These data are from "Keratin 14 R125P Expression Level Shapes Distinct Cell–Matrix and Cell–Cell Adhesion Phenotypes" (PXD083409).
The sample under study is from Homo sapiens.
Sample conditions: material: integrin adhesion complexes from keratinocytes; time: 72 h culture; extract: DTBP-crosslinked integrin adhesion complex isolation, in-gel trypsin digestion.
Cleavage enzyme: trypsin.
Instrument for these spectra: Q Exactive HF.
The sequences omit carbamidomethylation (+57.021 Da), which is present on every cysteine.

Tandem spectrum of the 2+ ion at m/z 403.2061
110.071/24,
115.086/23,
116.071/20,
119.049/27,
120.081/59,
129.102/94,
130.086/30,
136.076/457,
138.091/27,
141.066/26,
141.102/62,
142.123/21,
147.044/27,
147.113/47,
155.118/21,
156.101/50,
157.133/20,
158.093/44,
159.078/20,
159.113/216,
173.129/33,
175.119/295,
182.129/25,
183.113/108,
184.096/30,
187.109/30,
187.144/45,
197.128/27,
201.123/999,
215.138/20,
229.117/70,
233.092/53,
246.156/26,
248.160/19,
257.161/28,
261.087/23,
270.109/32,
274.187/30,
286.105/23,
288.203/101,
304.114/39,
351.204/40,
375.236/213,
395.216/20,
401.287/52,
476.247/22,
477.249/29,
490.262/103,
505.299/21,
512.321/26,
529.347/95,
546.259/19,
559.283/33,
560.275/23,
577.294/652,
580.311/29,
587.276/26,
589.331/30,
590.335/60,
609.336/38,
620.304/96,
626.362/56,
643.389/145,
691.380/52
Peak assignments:
175.119  y1 +R
274.187  y2 +V
375.236  y3 +T
490.262  y4 +D
577.294  y5 +S
229.117  b2 +DL
158.093  y1-NH3
257.161  y2-NH3
559.283  y5-H2O
201.123  a2
286.105  int(SDT-H2O)
304.114  int(SDT)
Best candidate: DLSDTVR
Assignment confidence: 98%
Modifications: none
Error: -0.1 ppm
Matched intensity: 48%
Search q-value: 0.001
Measured neutral mass: 804.398 Da
Order taken from the database: D1-L2